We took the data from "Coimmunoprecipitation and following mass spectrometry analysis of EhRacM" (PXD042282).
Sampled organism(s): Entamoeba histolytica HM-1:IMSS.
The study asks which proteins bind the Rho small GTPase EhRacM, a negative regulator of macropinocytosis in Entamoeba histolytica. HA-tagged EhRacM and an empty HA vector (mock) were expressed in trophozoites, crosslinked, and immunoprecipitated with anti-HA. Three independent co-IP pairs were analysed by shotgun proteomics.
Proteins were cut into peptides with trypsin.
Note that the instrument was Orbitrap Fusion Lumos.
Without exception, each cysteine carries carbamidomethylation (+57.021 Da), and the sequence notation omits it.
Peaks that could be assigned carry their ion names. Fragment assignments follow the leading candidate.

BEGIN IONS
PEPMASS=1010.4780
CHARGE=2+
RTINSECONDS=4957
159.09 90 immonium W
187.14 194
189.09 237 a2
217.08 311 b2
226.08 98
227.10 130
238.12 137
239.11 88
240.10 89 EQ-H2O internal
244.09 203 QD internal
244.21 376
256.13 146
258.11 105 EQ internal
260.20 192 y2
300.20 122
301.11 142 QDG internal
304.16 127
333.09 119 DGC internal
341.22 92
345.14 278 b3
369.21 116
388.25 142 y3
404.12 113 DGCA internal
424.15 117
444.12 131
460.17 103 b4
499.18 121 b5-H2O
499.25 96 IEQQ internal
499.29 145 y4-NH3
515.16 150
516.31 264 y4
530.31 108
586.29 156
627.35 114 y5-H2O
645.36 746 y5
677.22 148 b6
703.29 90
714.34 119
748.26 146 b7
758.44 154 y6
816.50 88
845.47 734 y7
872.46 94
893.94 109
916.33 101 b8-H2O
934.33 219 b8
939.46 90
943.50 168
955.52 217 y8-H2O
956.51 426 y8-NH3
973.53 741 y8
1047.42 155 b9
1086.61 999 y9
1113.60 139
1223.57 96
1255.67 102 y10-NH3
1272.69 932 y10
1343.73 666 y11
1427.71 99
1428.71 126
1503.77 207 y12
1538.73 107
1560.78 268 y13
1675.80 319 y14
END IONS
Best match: SEQDGCAWIQSIEQQLK (99%)
Molecular formula: C85H134N24O31S
Theoretical neutral mass: 2018.9368 Da
Precursor mass error: +2.3 ppm
Backbone bonds with an ion: 14 of 16
Protein: Uncharacterized protein (EHI_182570, C4LV38)
Protein's organism: Entamoeba histolytica
Measured neutral mass: 2018.941 Da